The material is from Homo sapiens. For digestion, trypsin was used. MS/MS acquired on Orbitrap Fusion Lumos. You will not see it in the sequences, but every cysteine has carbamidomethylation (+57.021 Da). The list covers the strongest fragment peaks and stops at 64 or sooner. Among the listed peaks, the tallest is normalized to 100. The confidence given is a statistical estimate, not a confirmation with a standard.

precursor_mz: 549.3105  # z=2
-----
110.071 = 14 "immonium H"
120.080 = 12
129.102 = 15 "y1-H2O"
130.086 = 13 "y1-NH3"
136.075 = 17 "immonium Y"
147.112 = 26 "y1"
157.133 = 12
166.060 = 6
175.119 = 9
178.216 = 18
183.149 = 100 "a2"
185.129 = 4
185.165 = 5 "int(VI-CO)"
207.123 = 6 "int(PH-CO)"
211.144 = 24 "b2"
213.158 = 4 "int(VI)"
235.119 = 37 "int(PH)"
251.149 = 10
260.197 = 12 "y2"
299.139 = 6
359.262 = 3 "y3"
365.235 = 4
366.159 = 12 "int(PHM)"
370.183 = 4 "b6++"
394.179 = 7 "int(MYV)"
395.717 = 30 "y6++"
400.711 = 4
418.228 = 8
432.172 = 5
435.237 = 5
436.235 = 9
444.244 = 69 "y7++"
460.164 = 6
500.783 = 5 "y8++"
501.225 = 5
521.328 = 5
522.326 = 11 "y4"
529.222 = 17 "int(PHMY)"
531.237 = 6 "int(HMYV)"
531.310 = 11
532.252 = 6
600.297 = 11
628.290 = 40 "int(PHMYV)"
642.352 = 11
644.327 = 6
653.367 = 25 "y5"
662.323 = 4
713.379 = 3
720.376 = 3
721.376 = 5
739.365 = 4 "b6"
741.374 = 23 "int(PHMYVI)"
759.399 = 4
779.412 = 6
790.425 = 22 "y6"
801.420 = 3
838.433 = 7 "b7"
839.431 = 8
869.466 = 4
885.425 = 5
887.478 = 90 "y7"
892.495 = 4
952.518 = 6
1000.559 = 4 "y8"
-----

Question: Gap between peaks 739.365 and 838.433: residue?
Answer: The step is 99.068; valine (V) has residue mass 99.068 and matches it.

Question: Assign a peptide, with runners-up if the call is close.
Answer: PLPHMYVIK
Match confidence: 0.99

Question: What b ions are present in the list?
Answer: b2, b6 and b7.

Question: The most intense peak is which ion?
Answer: m/z 183.149 is a2: the first 2 residues (PL), charge 1+, minus CO.

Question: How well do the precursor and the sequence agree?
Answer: The m/z should be 549.3124 in theory, so the error is -3.5 ppm.